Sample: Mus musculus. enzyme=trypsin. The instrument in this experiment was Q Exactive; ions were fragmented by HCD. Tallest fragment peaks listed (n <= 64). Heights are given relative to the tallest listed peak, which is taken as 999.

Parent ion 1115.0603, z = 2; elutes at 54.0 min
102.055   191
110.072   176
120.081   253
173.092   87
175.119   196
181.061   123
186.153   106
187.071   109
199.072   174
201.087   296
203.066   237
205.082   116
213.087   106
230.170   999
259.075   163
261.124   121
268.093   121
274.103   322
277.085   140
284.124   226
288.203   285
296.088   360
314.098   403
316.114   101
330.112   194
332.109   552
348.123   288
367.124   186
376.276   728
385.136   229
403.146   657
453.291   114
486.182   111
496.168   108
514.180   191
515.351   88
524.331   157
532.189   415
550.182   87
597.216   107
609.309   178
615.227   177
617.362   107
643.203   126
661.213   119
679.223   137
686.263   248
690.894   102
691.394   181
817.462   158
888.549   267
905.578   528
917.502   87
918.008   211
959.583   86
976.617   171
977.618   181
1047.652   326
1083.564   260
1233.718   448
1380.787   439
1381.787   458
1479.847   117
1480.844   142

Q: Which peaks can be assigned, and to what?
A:
m/z 230.17: intact tag
m/z 376.28: y1
m/z 403.15: b4
m/z 332.11: b3
m/z 905.58: y5
m/z 1381.79: y10 13C
m/z 1233.72: y9
m/z 1380.79: y10
m/z 532.19: b5
m/z 314.10: b3-18
m/z 1047.65: y7
m/z 274.10: SDA internal
m/z 201.09: AE internal
m/z 348.12: AEM(ox) internal
m/z 888.55: y5-17
m/z 120.08: immonium F
m/z 686.26: b7-64
m/z 203.07: SD internal
m/z 385.14: b4-18
m/z 330.11: AEM(ox)-18 internal
m/z 102.06: a1
m/z 514.18: b5-18
m/z 977.62: y6 13C
m/z 615.23: b6-64
m/z 199.07: b2-18
m/z 976.62: y6
m/z 259.08: EM(ox)-18 internal
m/z 1480.84: y11 13C
m/z 277.09: EM(ox) internal
m/z 679.22: b6
m/z 261.12: PY internal
m/z 661.21: b6-18
m/z 1479.85: y11
m/z 187.07: DA internal
m/z 617.36: y9^2
m/z 690.89: y10^2
m/z 316.11: DAE internal
m/z 515.35: y2-17
m/z 173.09: AE-28 internal
m/z 959.58: y6-17

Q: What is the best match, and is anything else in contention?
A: (ac)-SSDAEM(ox)AVFGEAAPYLRK(tmt), probability 99%